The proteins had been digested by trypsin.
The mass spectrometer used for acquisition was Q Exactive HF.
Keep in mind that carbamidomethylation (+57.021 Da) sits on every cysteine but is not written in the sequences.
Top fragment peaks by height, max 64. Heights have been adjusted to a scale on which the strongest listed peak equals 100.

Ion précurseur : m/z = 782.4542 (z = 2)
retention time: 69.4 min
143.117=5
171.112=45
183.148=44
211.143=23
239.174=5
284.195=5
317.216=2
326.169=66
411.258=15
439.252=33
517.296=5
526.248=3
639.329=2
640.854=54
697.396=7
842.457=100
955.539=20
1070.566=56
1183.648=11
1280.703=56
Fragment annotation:
317.216  y(3) +LGK
517.296  y(5) +AE
842.457  y(8) +PVE
955.539  y(9) +I
1070.566  y(10) +D
1183.648  y(11) +L
1280.703  y(12) +P
640.854  y(12)^2+
697.396  y(13)^2+ +L
171.112  b(2) +VA
284.195  b(3) +L
143.117  a(2)
183.148  internal LP-CO
211.143  internal LP
326.169  internal PLD
439.252  internal LPLD
526.248  internal PVEAE
639.329  internal PVEAEL
Leading candidate: VALPLDIPVEAELGK (0.99)
Error: +1.2 ppm
Explained intensity: 96%
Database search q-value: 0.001